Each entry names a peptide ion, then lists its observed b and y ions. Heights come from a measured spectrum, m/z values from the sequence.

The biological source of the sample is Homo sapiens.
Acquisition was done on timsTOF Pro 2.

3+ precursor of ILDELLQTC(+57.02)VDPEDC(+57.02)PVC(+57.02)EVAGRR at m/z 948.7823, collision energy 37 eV
342.2024/13 "b_3"
471.2449/45 "b_4"
522.2744/16 "y_9 2+"
584.3290/67 "b_5"
602.2897/100 "y_10 2+"
697.4131/49 "b_6"
772.8508/67 "y_13 2+"
825.4716/27 "b_7"
830.3643/12 "y_14 2+"
879.8985/58 "y_15 2+"
1010.4377/27 "y_17 2+"
1074.4670/29 "y_18 2+"
1131.0090/56 "y_19 2+"
1203.5721/53 "y_10"
1252.0724/56 "y_21 2+"
1300.6454/14 "b_11"
1309.5858/31 "y_22 2+"
1641.7676/12 "b_14"

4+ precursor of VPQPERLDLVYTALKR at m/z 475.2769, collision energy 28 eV
303.2139/82 "y_2"
416.2980/100 "y_3"
487.3351/23 "y_4"
574.3271/46 "b_10 2+"
588.3828/60 "y_5"
751.4461/39 "y_6"
787.4567/68 "y_13 2+"
850.5145/85 "y_7"
963.5986/29 "y_8"

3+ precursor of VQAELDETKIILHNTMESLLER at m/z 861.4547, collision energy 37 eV
228.1343/37 "b_2"
299.1714/39 "b_3"
428.2140/59 "b_4"
541.2980/51 "b_5"
564.3008/89 "b_10 2+"
615.3008/52 "y_10 2+"
617.3617/21 "y_5"
656.3250/95 "b_6"
671.8428/51 "y_11 2+"
728.3848/32 "y_12 2+"
745.9143/31 "b_13 2+"
746.4043/22 "y_6"
785.3676/44 "b_7"
802.9358/25 "b_14 2+"
848.9744/10 "y_14 2+"
877.4448/21 "y_7"
899.4982/12 "y_15 2+"
964.0195/19 "y_16 2+"
978.4924/29 "y_8"
1021.5330/68 "y_17 2+"
1078.0750/39 "y_18 2+"
1092.5354/49 "y_9"
1140.1012/32 "b_20 2+"
1142.5963/23 "y_19 2+"
1178.1149/100 "y_20 2+"
1229.5942/25 "y_10"
1242.1442/9 "y_21 2+"
1342.6783/11 "y_11"
1353.7625/21 "b_12"
1455.7625/9 "y_12"
1490.8213/25 "b_13"

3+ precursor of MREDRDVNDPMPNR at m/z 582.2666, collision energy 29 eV
386.2146/12 "y_3"
402.1769/24 "b_6 2+"
508.7325/21 "b_8 2+"
517.2551/19 "y_4"
532.2184/11 "b_4"
566.2460/100 "b_9 2+"
607.2908/50 "y_10 2+"
614.3079/33 "y_5"
680.2927/17 "b_11 2+"

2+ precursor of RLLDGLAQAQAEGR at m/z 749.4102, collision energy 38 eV
383.2765/46 "b_3"
432.2201/23 "y_4"
498.3035/42 "b_4"
668.4090/100 "b_6"
739.4461/60 "b_7"
1000.5170/21 "y_10"